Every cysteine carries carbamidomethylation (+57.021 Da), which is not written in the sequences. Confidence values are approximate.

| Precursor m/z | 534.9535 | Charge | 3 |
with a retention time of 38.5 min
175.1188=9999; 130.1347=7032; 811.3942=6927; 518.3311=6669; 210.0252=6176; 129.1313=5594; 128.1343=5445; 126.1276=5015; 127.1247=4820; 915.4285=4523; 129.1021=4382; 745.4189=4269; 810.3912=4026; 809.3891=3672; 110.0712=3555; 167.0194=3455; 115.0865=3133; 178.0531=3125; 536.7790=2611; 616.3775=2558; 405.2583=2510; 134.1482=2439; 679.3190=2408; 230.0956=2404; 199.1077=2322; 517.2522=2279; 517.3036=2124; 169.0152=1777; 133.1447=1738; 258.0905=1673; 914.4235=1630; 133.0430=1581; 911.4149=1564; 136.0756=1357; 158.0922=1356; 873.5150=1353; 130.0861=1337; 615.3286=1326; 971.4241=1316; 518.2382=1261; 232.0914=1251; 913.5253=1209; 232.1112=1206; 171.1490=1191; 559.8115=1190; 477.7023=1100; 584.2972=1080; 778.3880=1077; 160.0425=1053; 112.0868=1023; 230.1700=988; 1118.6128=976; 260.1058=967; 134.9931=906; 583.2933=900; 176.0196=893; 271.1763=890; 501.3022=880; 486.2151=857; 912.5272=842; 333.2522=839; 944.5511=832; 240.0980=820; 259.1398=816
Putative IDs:
#1 QEVQSSAKEVTQLR (prob. 0.99)
Mods: none; Precursor mass error: +0.9 ppm; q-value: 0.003; Order taken from the database: Q1-Q4, T11-L13
Annotation:
| m/z | ion |
|---|---|
| 175.1188 | y1+ |
| 745.4189 | y6+ |
| 616.3775 | y5+ |
| 517.3036 | y4+ |
| 158.0922 | y1-NH3+ |
| 873.5150 | y7+ |
| 615.3286 | y11-NH3++ |
| 559.8115 | y10++ |
| 112.0868 | imm(R-NH3) |
| 1118.6128 | y10+ |
| 271.1763 | y2-NH3+ |
| 944.5511 | y8+ |
| 240.0980 | b2-H2O+ |

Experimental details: The study's record names Acyrthosiphon pisum and Mus musculus. Recorded for this sample: material: tissue membrane protein fraction (pooled TMT mix of six tissues); tmt channels: kidney, heart, brain, liver, brown adipose tissue, white adipose tissue (2 replicates each), tissue mixture; extract: SDC-ACE enriched de-palmitoylated peptides; method: TMTpro labelling, high pH RP fractionation, Orbitrap Exploris 480, HCD; fraction: high pH fraction 01. Peptides were produced with trypsin as the protease. The method of fragmentation was HCD.